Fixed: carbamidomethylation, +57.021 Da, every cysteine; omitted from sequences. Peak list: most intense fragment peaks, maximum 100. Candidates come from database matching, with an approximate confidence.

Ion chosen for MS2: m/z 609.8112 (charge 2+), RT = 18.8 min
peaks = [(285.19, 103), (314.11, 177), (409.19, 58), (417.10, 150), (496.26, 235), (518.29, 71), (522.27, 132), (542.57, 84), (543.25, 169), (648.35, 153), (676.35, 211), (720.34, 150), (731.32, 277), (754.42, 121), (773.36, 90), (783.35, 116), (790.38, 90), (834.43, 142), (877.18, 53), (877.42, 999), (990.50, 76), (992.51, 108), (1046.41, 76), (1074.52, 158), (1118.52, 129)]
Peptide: EVISNCQQIK
Probability correct: 0.90
PTMs: only the fixed ones; Theoretical neutral mass: 1217.6074 Da; Mass error: +0.3 ppm; Matched intensity: 36%; Stretches of unproven order: E1-V2, C6-K10
Explained peaks: 676.35: y5 | 773.36: y6-NH3 | 790.38: y6 | 877.42: y7 | 990.50: y8

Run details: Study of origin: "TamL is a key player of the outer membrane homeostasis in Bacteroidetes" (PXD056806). The sample was taken from Flavobacterium johnsoniae. Digestion protease: trypsin. Spectra from timsTOF Pro.